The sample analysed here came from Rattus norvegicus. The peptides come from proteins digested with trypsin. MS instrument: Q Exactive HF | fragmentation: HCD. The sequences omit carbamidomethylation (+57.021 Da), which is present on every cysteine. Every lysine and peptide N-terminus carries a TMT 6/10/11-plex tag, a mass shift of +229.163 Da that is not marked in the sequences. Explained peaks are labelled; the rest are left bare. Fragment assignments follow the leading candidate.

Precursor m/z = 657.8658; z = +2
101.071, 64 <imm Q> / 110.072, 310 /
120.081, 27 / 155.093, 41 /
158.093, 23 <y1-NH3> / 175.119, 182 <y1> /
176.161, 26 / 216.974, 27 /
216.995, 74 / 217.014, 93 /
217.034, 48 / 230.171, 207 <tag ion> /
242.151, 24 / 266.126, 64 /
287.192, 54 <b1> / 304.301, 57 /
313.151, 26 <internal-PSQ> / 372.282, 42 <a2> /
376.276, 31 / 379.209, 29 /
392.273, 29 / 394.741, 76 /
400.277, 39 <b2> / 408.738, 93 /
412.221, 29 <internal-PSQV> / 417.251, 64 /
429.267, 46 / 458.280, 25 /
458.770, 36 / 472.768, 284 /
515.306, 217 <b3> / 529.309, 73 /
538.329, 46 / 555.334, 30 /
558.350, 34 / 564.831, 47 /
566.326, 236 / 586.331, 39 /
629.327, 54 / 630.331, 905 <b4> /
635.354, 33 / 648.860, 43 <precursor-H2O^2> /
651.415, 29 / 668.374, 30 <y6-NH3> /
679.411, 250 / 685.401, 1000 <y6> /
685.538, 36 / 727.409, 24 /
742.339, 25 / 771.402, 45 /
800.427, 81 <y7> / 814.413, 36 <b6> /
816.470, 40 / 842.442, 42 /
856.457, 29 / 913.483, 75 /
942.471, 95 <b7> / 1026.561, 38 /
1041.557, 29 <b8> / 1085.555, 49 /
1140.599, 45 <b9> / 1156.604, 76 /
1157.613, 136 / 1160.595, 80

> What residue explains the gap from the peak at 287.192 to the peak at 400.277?
Gap of 113.085 observed, consistent with residue mass 113.084 for leucine or isoleucine (L/I).

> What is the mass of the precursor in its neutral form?
The expression (m/z − 1.00728) × 2 evaluates to 1313.717 Da.

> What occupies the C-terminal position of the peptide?
Arginine (R)

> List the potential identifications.
GLDDPSQVVR, 99%

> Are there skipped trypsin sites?
It has none.

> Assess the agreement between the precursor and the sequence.
The theoretical value, m/z 657.8644, yields a relative error of +2.1 ppm.

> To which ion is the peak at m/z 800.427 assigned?
The ion y7 accounts for m/z 800.427: the last 7 residues (DPSQVVR), charge 1+.

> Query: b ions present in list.
b1, b2, b3, b4, b6, b7, b8 and b9.